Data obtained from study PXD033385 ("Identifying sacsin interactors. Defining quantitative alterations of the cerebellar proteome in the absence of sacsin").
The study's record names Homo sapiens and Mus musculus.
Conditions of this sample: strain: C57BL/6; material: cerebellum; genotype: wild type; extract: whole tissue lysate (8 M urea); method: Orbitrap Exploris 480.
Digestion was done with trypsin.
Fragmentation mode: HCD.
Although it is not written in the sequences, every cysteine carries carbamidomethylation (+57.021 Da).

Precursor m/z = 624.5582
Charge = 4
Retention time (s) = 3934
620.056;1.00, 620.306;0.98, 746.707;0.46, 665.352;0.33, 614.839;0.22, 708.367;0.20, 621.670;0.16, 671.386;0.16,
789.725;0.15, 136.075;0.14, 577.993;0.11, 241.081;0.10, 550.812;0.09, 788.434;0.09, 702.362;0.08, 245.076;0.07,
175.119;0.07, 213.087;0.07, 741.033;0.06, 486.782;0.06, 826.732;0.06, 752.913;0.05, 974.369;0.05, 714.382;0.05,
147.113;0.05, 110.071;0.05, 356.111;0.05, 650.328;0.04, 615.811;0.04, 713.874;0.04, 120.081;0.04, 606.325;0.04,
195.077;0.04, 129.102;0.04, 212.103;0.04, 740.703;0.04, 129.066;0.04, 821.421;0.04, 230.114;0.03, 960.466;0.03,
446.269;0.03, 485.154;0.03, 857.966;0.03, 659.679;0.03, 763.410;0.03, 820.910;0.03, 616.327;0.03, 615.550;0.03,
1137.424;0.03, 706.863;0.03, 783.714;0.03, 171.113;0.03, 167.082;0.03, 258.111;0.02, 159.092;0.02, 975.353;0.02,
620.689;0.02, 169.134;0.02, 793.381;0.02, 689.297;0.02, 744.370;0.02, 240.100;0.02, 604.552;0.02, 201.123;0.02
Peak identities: 175.119 y1; 446.269 y4; 486.782 y8²⁺; 550.812 y9²⁺; 614.839 y10²⁺; 671.386 y11²⁺; 752.913 y12²⁺; 788.434 y13²⁺; 577.993 y14³⁺; 621.670 y15³⁺; 665.352 y16³⁺; 708.367 y17³⁺; 746.707 y18³⁺; 789.725 y19³⁺; 258.111 b2; 606.325 y10-NH3²⁺; 857.966 y14-NH3²⁺; 240.100 b2-H2O; 241.081 b2-NH3; 356.111 b3-NH3; 485.154 b4-NH3; 974.369 b8-NH3; 1137.424 b9-NH3; 689.297 b11-H2O²⁺; 230.114 a2; 620.056 precursor-H2O⁴⁺; 620.306 precursor-NH3⁴⁺; 171.113 int(GL); 245.076 int(ED); 136.075 imm(Y)
Match: QEDEMMRAYLQQLRQETGLR (0.99)
Mods: none; Molecular formula: C103H171N33O35S2; Theoretical neutral mass: 2494.2057 Da; Bond coverage: 14 of 19; From protein: Actin-related protein 2/3 complex subunit 3 (Arpc3, Q9JM76); Location: 124-143; Organism: Mus musculus